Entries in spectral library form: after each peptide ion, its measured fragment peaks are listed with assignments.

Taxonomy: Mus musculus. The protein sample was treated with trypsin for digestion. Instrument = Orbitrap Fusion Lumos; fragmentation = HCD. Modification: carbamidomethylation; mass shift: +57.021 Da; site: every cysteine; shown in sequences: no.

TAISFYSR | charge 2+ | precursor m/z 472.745
120.081 10 Imm-F
129.102 6
136.076 6 Imm-Y
145.097 31 a2+
156.008 4
158.094 4 y1-NH3+
160.043 15
160.376 3
173.092 34 b2+
173.128 5
175.119 11 y1+
176.019 5
178.054 100
178.253 5
178.270 8
179.386 5
201.123 8
210.024 8
255.146 7
257.199 5
262.056 23
272.172 37
274.175 8
293.419 4
294.030 9
312.039 6
425.215 12 y3+
431.249 5
441.320 19
455.087 6
514.295 5
515.303 7
572.285 23 y4+
600.332 8
600.828 8
601.331 12
648.335 5
649.339 7
657.343 6
657.848 34
658.348 55
659.314 75 y5+
687.366 5
772.399 47 y6+
900.470 6
923.428 5
Estimated probability: 99%